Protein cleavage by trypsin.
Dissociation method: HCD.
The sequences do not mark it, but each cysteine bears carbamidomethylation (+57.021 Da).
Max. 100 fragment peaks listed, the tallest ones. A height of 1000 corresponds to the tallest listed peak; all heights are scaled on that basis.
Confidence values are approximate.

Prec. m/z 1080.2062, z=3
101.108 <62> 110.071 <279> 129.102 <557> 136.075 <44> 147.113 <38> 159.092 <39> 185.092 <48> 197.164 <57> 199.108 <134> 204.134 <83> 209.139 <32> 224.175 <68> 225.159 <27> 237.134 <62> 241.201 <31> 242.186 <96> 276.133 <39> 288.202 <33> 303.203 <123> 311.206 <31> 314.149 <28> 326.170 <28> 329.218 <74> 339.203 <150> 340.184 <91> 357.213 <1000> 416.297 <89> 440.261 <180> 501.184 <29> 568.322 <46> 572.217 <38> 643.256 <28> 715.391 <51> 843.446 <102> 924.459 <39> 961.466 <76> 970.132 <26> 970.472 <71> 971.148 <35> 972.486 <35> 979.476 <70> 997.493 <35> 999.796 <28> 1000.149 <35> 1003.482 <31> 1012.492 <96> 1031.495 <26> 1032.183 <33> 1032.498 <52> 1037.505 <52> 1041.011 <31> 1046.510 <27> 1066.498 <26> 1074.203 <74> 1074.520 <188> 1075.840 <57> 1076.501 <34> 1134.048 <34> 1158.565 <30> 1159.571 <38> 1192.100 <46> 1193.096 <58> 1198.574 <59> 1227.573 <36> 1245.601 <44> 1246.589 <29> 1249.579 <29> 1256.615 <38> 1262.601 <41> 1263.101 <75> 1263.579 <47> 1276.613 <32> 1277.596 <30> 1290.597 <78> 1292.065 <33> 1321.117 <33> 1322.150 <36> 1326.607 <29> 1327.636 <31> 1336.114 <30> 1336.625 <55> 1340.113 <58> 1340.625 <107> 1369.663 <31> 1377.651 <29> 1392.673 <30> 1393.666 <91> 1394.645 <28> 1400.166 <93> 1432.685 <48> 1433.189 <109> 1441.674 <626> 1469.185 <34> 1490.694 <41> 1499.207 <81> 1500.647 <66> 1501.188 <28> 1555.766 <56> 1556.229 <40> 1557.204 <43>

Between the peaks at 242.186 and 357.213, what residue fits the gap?
gap=115.027; residue=aspartate (D); residue mass=115.027

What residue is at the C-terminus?
K, that is, lysine.

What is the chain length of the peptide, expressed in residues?
Residue count: 28.

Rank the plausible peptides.
KLDPGSEETQTLVREYFSWEGAFQHVGK - 90%

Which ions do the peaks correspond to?
147.11: y1 +K | 204.13: y2 +G | 303.20: y3 +V | 440.26: y4 +H | 568.32: y5 +Q | 715.39: y6 +F | 843.45: y8 +GA | 972.49: y9 +E | 1158.57: y10 +W | 1245.60: y11 +S | 1392.67: y12 +F | 970.47: y16^2+ | 1192.10: y20^2+ | 1256.62: y21^2+ +E | 1321.12: y22^2+ +E | 1441.67: y25^2+ +PGS | 1499.21: y26^2+ +D | 1555.77: y27^2+ +L | 1037.51: y27^3+ | 242.19: b2 +KL | 357.21: b3 +D | 997.49: b17^2+ | 1041.01: b18^2+ +S | 1134.05: b19^2+ +W | 1198.57: b20^2+ +E | 1262.60: b22^2+ +GA | 1400.17: b24^2+ +FQ | 129.10: y1-18 | 1227.57: y11-18 | 961.47: y16-18^2+ | 1432.69: y25-18^2+ | 1433.19: y25-17^2+ | 1490.69: y26-17^2+ | 224.18: b2-18 | 225.16: b2-17 | 339.20: b3-18 | 340.18: b3-17 | 1032.50: b18-17^2+ | 1327.64: b23-17^2+ | 101.11: a1 | 329.22: a3 | 1074.20: p-18^3+ | 1074.52: p-17^3+ | 209.14: int HV-28 | 237.13: int HV | 276.13: int FQ | 326.17: int LDP | 110.07: imm H | 136.08: imm Y | 159.09: imm W | 1159.57: y10 13C | 1263.10: b22^2+ 13C